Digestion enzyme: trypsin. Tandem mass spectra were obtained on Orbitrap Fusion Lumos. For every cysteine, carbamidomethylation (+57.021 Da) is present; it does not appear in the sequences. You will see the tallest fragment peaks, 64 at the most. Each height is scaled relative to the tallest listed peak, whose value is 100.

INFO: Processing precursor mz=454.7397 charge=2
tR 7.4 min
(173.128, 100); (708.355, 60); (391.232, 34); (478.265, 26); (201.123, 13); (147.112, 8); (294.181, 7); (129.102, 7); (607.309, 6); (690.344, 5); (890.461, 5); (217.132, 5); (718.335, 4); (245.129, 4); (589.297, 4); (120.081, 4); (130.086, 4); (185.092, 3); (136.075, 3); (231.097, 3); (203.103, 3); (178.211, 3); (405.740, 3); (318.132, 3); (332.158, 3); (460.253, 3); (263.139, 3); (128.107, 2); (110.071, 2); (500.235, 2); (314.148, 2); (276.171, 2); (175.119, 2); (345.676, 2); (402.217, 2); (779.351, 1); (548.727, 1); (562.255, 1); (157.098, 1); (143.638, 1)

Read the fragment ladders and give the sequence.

The 2+ precursor at m/z 454.7397 corresponds to a neutral mass of 907.465 Da.

From the C-terminus, the y series, with water plus one proton (19.018) as its origin:
y1 147.112: +128.094 = K
y2 294.181: +147.069 = F
y3 391.232: +97.051 = P
y4 478.265: +87.033 = S
y5 607.309: +129.044 = E
y6 708.355: +101.046 = T
Difference between MH+ and the last y ion: 200.12 = maybe L/I + S, or T + V; order not shown

Putting the steps together: [gap 200.12]TESPFK. This is not a full sequence.

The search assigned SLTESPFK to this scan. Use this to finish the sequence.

SL accounts for the 200.12 gap (calc. 200.116).
The whole peptide comes to 907.465 Da, against 907.465 measured.

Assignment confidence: 0.99
What each peak is:
immonium F	120.081
y1-18	129.102
y1-17	130.086
y1	147.112
int SP-28	157.098
a2	173.128
int SP	185.092
b2	201.123
int TE-28	203.103
int PF-28	217.132
int TE	231.097
int PF	245.129
y2-18	276.171
y2	294.181
int SPF-18	314.148
int SPF	332.158
y6-18^2	345.676
y3	391.232
y7-18^2	402.217
y4-18	460.253
y4	478.265
b5-18	500.235
y5-18	589.297
y5	607.309
y6-18	690.344
y6	708.355